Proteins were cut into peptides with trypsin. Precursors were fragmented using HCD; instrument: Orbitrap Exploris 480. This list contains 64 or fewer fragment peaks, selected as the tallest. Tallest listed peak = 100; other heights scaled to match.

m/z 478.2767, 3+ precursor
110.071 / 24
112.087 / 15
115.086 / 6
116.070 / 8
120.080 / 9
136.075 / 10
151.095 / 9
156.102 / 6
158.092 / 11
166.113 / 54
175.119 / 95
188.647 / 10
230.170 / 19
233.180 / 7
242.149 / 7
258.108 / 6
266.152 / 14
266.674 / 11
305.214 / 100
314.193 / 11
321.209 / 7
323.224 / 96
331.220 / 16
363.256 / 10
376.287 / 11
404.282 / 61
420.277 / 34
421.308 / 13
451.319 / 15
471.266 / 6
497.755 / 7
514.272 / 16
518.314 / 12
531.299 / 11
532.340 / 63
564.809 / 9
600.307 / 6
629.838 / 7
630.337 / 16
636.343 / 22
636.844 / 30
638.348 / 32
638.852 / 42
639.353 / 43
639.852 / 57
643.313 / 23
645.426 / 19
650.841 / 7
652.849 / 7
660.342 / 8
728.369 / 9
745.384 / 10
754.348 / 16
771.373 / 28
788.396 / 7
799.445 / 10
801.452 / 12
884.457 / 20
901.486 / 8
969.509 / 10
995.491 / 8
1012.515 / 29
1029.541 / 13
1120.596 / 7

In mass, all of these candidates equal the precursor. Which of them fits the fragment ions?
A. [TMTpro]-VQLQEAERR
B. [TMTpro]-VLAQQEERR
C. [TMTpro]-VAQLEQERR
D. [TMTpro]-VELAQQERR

Choose A, [TMTpro]-VQLQEAERR.

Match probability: 99%
Fragment annotation:
  112.087 R-NH3 immonium
  158.092 y1-NH3
  166.113 y2(2+)
  175.119 y1
  266.152 y4(2+)
  305.214 cleaved tag
  314.193 y2-NH3
  331.220 y2
  376.287 a1
  404.282 b1
  514.272 y4-NH3
  531.299 y4
  532.340 b2
  643.313 y5-NH3
  645.426 b3
  660.342 y5
  771.373 y6-NH3
  788.396 y6
  884.457 y7-NH3
  901.486 y7
  1012.515 y8-NH3
  1029.541 y8